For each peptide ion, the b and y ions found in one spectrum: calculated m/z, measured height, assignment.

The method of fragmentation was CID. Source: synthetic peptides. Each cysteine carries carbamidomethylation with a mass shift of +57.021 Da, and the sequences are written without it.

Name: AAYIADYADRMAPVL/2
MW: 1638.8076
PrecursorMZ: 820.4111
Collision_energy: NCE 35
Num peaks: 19
328.223 31 y3
399.260 4 y4
530.301 1 y5
555.764 3 b10++
621.285 3 b11++
656.803 11 b12++
686.402 1 y6
705.330 16 b13++
754.864 16 b14++
768.356 2 b7
801.429 3 y7
839.393 1 b8
872.466 2 y8
1035.529 1 y9
1110.521 4 b10
1150.556 2 y10
1221.593 2 y11
1241.562 9 b11
1312.599 100 b12

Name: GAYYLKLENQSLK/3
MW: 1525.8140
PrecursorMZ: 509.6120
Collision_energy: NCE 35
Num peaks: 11
292.129 8 b3
416.232 1 y7++
455.193 5 b4
469.753 1 b8++
480.280 6 y8++
536.822 38 y9++
568.277 3 b5
589.330 4 y5
618.353 59 y10++
699.885 100 y11++
718.373 1 y6

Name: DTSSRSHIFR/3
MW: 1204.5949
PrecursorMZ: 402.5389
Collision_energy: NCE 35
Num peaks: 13
175.119 5 y1
217.082 9 b2
218.139 1 y3++
286.669 3 y4++
322.187 7 y2
330.185 6 y5++
386.173 7 b7++
391.146 21 b4
435.271 9 y3
442.715 4 b8++
451.751 17 y7++
495.267 100 y8++
545.791 3 y9++

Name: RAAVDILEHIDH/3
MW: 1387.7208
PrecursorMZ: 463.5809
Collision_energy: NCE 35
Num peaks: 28
156.077 14 y1
199.629 4 b4++
257.143 1 b5++
261.127 23 y4++
271.104 11 y2
299.183 5 b3
313.685 3 b6++
325.648 9 y5++
370.227 12 b7++
382.190 16 y6++
384.188 16 y3
398.251 9 b4
434.748 6 b8++
438.732 51 y7++
496.246 4 y8++
503.277 30 b9++
513.278 100 b5
521.247 40 y4
545.780 3 y9++
559.819 4 b10++
581.299 4 y10++
616.817 5 y11++
617.333 87 b11++
626.362 89 b6
650.289 42 y5
739.446 21 b7
763.373 18 y6
868.489 15 b8